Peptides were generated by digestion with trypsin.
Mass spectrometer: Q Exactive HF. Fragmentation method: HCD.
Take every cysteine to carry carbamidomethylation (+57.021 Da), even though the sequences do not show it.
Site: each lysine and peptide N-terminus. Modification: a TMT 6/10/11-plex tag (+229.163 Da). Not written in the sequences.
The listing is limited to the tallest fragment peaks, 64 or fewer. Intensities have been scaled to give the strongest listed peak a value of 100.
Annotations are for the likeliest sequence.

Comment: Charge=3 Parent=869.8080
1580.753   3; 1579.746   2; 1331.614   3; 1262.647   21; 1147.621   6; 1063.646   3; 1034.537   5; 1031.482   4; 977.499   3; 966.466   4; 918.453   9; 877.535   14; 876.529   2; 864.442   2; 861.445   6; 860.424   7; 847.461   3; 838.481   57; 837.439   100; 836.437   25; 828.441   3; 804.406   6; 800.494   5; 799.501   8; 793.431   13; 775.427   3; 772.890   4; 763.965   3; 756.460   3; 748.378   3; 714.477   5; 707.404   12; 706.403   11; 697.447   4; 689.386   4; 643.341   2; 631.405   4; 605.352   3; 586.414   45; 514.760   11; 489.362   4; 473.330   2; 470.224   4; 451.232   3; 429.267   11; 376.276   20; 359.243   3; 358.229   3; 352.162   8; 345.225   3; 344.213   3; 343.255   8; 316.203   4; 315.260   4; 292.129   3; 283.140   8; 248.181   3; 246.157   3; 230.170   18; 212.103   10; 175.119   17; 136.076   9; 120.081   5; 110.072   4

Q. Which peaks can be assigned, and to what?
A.
m/z 376.276: y1
m/z 489.362: y2
m/z 586.414: y3
m/z 714.477: y4
m/z 877.535: y5
m/z 1063.646: y7
m/z 605.352: b3
m/z 706.403: b4
m/z 793.431: b5
m/z 1034.537: b8
m/z 1147.621: b9
m/z 1262.647: b10
m/z 697.447: y4-NH3
m/z 775.427: b5-H2O
m/z 283.140: internal PNA
m/z 470.224: internal PSGLD
m/z 120.081: imm F
m/z 136.076: imm Y
m/z 230.170: whole tag

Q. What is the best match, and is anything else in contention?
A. FVETSPSGLDPNASVYQPLK
Est. probability: 99%

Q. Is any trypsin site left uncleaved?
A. The peptide contains none.

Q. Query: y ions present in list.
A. y1, y2, y3, y4, y5 and y7.